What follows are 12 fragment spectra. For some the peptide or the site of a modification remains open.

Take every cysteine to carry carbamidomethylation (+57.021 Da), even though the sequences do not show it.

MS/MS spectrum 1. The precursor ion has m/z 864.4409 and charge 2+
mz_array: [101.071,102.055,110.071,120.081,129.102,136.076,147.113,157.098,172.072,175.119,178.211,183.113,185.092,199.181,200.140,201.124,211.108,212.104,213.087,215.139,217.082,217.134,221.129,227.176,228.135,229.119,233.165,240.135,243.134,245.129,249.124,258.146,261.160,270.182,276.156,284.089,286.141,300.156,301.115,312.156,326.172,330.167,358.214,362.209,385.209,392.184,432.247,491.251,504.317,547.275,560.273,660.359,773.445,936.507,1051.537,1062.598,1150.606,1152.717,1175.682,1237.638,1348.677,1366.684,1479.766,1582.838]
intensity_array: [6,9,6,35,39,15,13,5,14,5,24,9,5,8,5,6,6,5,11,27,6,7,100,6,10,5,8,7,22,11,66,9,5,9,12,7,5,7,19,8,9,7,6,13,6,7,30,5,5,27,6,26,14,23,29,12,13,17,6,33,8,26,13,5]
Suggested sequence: TFLESVN[Deamidated]YIIDGVEK
Match probability: 0.99
Peak labels: 102.055 (imm E) | 120.081 (imm F) | 129.102 (y1-H2O) | 136.076 (imm Y) | 147.113 (y1) | 157.098 (int GV) | 199.181 (int II-CO) | 201.124 (int ID-CO) | 215.139 (int LE-CO) | 217.082 (int ES) | 221.129 (a2) | 227.176 (int II) | 229.119 (int ID) | 233.165 (int FL-CO) | 243.134 (int LE) | 249.124 (b2) | 258.146 (y2-H2O) | 261.160 (int FL) | 276.156 (y2) | 286.141 (int IDG) | 312.156 (int LES-H2O) | 330.167 (int LES) | 362.209 (b3) | 385.209 (int IDGV) | 392.184 (int N[Deamidated]YI) | 432.247 (y4) | 491.251 (b4) | 547.275 (y5) | 560.273 (b5-H2O) | 660.359 (y6) | 773.445 (y7) | 936.507 (y8) | 1051.537 (y9) | 1150.606 (y10) | 1237.638 (y11) | 1348.677 (y12-H2O) | 1366.684 (y12) | 1479.766 (y13)

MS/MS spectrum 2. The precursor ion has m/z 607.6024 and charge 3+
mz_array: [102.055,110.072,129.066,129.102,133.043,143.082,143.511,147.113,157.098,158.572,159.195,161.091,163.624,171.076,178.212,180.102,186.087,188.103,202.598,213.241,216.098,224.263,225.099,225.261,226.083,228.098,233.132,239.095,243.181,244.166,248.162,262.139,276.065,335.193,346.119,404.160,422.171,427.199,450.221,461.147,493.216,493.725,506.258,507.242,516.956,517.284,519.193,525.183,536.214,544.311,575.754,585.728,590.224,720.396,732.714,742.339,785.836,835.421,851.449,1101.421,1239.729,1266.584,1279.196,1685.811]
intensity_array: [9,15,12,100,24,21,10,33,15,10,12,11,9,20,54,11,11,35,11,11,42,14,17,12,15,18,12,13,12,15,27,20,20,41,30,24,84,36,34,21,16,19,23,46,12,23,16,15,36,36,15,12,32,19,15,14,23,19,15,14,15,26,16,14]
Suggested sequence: no peptide assigned

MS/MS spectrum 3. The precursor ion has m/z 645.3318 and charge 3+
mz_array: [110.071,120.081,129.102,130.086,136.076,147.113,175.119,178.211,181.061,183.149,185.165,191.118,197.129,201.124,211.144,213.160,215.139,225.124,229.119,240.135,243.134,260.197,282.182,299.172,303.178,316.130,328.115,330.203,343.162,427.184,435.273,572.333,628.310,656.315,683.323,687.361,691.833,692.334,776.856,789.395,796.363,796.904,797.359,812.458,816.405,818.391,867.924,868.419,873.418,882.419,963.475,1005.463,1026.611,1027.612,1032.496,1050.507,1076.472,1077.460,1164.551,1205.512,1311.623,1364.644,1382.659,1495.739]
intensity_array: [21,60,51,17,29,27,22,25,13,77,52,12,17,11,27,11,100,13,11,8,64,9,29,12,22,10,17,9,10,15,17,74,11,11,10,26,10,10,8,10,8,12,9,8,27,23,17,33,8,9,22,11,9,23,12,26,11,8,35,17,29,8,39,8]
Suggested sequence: EIVPIAFNSFEN[Deamidated]HFLR
Match probability: 0.99
Peak labels: 110.071 (imm H) | 120.081 (imm F) | 175.119 (y1) | 183.149 (int PI-CO) | 185.165 (int IV-CO) | 197.129 (int VP) | 211.144 (int PI) | 213.160 (int IV) | 215.139 (a2) | 225.124 (b2-H2O) | 243.134 (b2) | 282.182 (int PIA) | 435.273 (y3) | 572.333 (y4) | 656.315 (y10 2+) | 683.323 (y11-NH3 2+) | 687.361 (y5) | 691.833 (y11 2+) | 692.334 (y11 2+ isotope) | 796.904 (y13 2+) | 816.405 (y6) | 963.475 (y7) | 1032.496 (y8-H2O) | 1050.507 (y8) | 1164.551 (y9) | 1311.623 (y10) | 1364.644 (y11-H2O) | 1382.659 (y11) | 1495.739 (y12)

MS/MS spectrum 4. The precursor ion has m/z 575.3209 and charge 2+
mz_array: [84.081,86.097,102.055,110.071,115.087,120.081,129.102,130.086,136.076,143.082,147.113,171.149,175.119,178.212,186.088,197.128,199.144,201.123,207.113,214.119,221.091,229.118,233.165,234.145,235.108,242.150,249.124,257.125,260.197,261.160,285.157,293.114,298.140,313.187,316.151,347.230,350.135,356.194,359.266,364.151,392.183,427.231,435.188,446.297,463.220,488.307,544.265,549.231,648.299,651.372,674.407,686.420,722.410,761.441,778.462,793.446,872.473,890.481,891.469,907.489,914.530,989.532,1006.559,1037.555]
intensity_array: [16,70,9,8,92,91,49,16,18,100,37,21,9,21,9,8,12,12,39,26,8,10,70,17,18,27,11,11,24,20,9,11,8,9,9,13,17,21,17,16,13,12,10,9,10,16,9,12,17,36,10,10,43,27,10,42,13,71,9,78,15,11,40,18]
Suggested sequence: [Acetyl]-VVNAAYEVIK isolated at M+2
Match probability: 0.90
Peak labels: 84.081 (imm K-NH3) | 86.097 (imm L/I) | 102.055 (imm E) | 129.102 (y1-H2O) | 130.086 (y1-NH3) | 136.076 (imm Y) | 147.113 (y1) | 257.125 (int NAA) | 260.197 (y2) | 285.157 (int VNA) | 356.194 (int VNAA) | 359.266 (y3) | 364.151 (int AYE) | 392.183 (int YEV) | 435.188 (int AAYE) | 463.220 (int AYEV) | 488.307 (y4) | 651.372 (y5) | 722.410 (y6) | 793.446 (y7) | 907.489 (y8) | 989.532 (y9-NH3) | 1006.559 (y9)

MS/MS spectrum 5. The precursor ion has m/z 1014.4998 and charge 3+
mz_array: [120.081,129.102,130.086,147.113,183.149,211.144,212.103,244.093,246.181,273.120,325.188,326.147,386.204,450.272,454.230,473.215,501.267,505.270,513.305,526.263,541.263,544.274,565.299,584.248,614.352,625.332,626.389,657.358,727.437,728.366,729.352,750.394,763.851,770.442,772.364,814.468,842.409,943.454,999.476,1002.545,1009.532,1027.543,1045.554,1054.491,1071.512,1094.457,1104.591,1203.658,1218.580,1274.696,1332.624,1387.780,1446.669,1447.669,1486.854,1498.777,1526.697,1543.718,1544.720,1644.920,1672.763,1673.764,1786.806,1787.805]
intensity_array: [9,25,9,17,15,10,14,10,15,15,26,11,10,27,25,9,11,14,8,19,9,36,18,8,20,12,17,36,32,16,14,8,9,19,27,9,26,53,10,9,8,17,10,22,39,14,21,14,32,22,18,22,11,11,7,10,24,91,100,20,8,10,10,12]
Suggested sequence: [Acetyl]-TGDKVIISTSPIN[Deamidated]EPNNFQTNYDGFVK
Match probability: 0.85
Other candidates: [Acetyl]-TGDKVIISTSPINEPNNFQTNYDGFVK isolated at M+1 0.10
Deamidation and a 13C precursor both add about 1 Da.
Peak labels (top candidate): 120.081 (imm F) | 129.102 (y1-H2O) | 130.086 (y1-NH3) | 147.113 (y1) | 183.149 (int PI-CO) | 211.144 (int PI) | 212.103 (int PN) | 246.181 (y2) | 326.147 (int PNN) | 450.272 (y4) | 473.215 (int PNNF) | 565.299 (y5) | 728.366 (y6) | 763.851 (y13-NH3 2+) | 772.364 (y13 2+) | 842.409 (y7) | 943.454 (y8) | 999.476 (y17 2+) | 1054.491 (y9-NH3) | 1071.512 (y9) | 1218.580 (y10) | 1332.624 (y11) | 1446.669 (y12) | 1447.669 (y12 isotope) | 1498.777 (b14) | 1526.697 (y13-NH3) | 1543.718 (y13) | 1544.720 (y13 isotope) | 1672.763 (y14) | 1673.764 (y14 isotope) | 1787.805 (y15)

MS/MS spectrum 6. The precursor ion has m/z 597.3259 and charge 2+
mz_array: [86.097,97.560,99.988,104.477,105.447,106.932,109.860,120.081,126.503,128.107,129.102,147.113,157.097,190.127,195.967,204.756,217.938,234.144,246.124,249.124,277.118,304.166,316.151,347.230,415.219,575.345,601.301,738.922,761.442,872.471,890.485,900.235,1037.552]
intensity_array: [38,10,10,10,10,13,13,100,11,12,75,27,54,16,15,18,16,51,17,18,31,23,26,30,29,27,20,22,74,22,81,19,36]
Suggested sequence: [Acetyl]-LFESVEVLSK isolated at M+1
Match probability: 0.99
Peak labels: 86.097 (imm L/I) | 120.081 (imm F) | 128.107 (a1) | 129.102 (y1-H2O) | 147.113 (y1) | 234.144 (y2) | 249.124 (int FE-CO) | 277.118 (int FE) | 316.151 (int ESV) | 347.230 (y3) | 415.219 (int SVEV) | 575.345 (y5) | 761.442 (y7) | 872.471 (y8-H2O) | 890.485 (y8) | 1037.552 (y9)

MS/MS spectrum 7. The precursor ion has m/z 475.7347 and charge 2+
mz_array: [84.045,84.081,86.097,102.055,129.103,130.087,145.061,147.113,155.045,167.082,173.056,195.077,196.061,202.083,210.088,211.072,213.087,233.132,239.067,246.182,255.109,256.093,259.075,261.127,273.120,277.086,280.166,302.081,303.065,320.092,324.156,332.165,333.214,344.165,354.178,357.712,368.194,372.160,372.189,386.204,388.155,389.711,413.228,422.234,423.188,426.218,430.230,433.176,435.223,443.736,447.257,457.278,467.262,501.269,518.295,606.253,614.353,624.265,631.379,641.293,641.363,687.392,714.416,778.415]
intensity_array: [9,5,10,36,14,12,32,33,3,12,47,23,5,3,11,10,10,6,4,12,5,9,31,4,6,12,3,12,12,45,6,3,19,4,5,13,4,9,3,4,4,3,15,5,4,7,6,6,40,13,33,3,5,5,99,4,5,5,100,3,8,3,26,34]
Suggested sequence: [Acetyl]-EM[Oxidation]LANSVK isolated at M+1
Match probability: 0.90
Peak labels: 84.045 (imm E-H2O) | 84.081 (imm K-NH3) | 86.097 (imm L/I) | 102.055 (imm E) | 129.103 (y1-H2O) | 130.087 (y1-NH3) | 147.113 (y1) | 246.182 (y2) | 255.109 (int ANS-H2O) | 273.120 (int ANS) | 332.165 (int M[Oxidation]LA) | 333.214 (y3) | 357.712 (y7-CH4SO 2+) | 372.189 (int ANSV) | 386.204 (int LANS) | 389.711 (y7 2+) | 430.230 (y4-NH3) | 447.257 (y4) | 501.269 (y5-NH3) | 518.295 (y5) | 614.353 (y6-NH3) | 631.379 (y6) | 714.416 (y7-CH4SO) | 778.415 (y7)

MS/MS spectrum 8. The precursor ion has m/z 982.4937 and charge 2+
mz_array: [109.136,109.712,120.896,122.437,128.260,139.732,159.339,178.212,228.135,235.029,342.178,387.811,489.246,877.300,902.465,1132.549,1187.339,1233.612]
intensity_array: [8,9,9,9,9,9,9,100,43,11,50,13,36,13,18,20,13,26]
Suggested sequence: not identified

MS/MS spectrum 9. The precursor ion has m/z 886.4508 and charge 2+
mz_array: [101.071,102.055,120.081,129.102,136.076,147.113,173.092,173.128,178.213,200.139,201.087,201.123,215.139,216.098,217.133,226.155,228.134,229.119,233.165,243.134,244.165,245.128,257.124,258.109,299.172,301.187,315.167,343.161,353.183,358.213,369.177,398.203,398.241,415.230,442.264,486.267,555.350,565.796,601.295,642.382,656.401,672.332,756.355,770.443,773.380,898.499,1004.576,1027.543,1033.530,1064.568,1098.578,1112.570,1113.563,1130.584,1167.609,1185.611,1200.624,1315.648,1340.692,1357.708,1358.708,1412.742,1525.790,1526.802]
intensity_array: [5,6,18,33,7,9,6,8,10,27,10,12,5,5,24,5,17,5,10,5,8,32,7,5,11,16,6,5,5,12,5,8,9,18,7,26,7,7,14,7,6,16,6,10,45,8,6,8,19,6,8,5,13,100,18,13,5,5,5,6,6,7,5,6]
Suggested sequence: not identified

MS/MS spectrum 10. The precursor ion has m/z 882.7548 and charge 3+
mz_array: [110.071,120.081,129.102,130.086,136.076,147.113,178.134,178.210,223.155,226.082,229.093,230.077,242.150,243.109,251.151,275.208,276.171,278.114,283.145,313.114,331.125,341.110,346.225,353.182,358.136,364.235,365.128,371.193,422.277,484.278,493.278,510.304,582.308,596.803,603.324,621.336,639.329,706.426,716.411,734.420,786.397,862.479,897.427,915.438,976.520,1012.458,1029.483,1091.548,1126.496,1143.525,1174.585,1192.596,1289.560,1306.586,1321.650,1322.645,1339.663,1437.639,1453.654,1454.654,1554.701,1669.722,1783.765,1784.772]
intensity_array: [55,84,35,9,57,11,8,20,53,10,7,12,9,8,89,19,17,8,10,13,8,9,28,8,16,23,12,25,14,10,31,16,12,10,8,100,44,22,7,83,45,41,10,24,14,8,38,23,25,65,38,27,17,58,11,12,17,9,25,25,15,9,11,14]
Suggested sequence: HLLEQIQNDTFYNNEFGCFKK isolated at M+1
Match probability: 0.99
Peak labels: 110.071 (imm H) | 120.081 (imm F) | 129.102 (y1-H2O) | 130.086 (y1-NH3) | 136.076 (imm Y) | 147.113 (y1) | 223.155 (a2) | 229.093 (int NN) | 230.077 (int ND) | 242.150 (int QI) | 243.109 (int QN) | 251.151 (b2) | 275.208 (y2) | 276.171 (int FK) | 278.114 (int YN) | 283.145 (y4-NH3 2+) | 313.114 (int NDT-H2O) | 331.125 (int NDT) | 346.225 (b3-H2O) | 353.182 (int LEQ-H2O) | 358.136 (int QND) | 364.235 (b3) | 365.128 (int FGC) | 371.193 (int LEQ) | 422.277 (y3) | 484.278 (int LLEQ) | 493.278 (b4) | 582.308 (y4) | 596.803 (b10 2+) | 603.324 (b5-H2O) | 621.336 (b5) | 639.329 (y5) | 706.426 (a6) | 716.411 (b6-H2O) | 734.420 (b6) | 786.397 (y6) | 862.479 (b7) | 897.427 (y7-H2O) | 915.438 (y7) | 976.520 (b8) | 1012.458 (y8-NH3) | 1029.483 (y8) | 1091.548 (b9) | 1126.496 (y9-NH3) | 1143.525 (y9) | 1174.585 (b10-H2O) | 1192.596 (b10) | 1289.560 (y10-NH3) | 1306.586 (y10) | 1321.650 (b11-H2O) | 1322.645 (b11-NH3) | 1339.663 (b11) | 1453.654 (y11) | 1454.654 (y11 isotope) | 1554.701 (y12) | 1669.722 (y13) | 1783.765 (y14) | 1784.772 (y14 isotope)

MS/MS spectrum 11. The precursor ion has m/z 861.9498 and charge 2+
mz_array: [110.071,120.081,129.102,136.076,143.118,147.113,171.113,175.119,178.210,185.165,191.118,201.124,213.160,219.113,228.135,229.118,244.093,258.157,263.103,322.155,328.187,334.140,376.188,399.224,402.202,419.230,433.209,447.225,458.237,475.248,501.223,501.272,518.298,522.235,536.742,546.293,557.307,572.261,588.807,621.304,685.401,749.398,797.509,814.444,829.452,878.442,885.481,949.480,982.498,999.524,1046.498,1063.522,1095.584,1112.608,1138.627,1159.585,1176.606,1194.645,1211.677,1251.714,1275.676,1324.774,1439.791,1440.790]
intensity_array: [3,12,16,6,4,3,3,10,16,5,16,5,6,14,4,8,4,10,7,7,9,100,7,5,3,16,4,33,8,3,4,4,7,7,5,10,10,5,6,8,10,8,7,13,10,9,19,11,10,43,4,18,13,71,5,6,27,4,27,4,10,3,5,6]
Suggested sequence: AFDLVLNAEKVAEM[Oxidation]R isolated at M+1
Match probability: 0.99
Peak labels: 120.081 (imm F) | 143.118 (int VA-CO) | 171.113 (int VA) | 175.119 (y1) | 185.165 (int LV-CO) | 191.118 (a2) | 201.124 (int DL-CO) | 213.160 (int LV) | 219.113 (b2) | 228.135 (int LN) | 229.118 (int DL) | 258.157 (y2-CH4SO) | 263.103 (int FD) | 322.155 (y2) | 328.187 (int DLV) | 334.140 (b3) | 376.188 (int FDL) | 419.230 (a4) | 447.225 (b4) | 458.237 (y4-CH4SO) | 475.248 (y8 2+) | 518.298 (a5) | 522.235 (y4) | 546.293 (b5) | 557.307 (y5-CH4SO) | 588.807 (y10 2+) | 621.304 (y5) | 685.401 (y6-CH4SO) | 749.398 (y6) | 814.444 (y7-CH4SO) | 829.452 (precursor-CH4SO 2+) | 878.442 (y7) | 885.481 (y8-CH4SO) | 949.480 (y8) | 999.524 (y9-CH4SO) | 1046.498 (y9-NH3) | 1063.522 (y9) | 1112.608 (y10-CH4SO) | 1159.585 (y10-NH3) | 1176.606 (y10) | 1211.677 (y11-CH4SO) | 1275.676 (y11) | 1324.774 (y12-CH4SO) | 1439.791 (y13-CH4SO) | 1440.790 (y13-CH4SO isotope)

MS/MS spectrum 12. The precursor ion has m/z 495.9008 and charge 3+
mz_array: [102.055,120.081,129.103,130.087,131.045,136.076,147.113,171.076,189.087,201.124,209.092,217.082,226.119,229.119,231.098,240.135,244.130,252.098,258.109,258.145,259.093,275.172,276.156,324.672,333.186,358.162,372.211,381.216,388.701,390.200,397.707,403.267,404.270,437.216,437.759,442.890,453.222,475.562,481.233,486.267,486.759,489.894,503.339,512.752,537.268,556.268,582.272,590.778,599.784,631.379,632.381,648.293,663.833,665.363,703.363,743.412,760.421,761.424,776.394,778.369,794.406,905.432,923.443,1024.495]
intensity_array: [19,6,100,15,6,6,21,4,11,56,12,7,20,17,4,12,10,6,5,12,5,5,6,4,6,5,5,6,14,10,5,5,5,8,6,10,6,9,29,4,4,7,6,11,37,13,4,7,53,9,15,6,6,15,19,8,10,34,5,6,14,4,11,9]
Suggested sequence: [Acetyl]-DKSSTEEKFNEK isolated at M+2
Match probability: 0.90
Peak labels: 102.055 (imm E) | 120.081 (imm F) | 129.103 (y1-H2O) | 130.087 (y1-NH3) | 147.113 (y1) | 258.145 (a2) | 276.156 (y2) | 324.672 (y5-NH3 2+) | 333.186 (y5 2+) | 388.701 (y6-H2O 2+) | 390.200 (y3) | 397.707 (y6 2+) | 442.890 (y11 3+) | 453.222 (y7-H2O 2+) | 512.752 (y8 2+) | 537.268 (y4) | 556.268 (y9 2+) | 590.778 (y10-H2O 2+) | 599.784 (y10 2+) | 663.833 (y11 2+) | 665.363 (y5) | 776.394 (y6-H2O) | 794.406 (y6) | 905.432 (y7-H2O) | 923.443 (y7) | 1024.495 (y8)

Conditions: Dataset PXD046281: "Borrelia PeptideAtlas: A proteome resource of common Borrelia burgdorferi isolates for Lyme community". The sample under study is from Borreliella burgdorferi. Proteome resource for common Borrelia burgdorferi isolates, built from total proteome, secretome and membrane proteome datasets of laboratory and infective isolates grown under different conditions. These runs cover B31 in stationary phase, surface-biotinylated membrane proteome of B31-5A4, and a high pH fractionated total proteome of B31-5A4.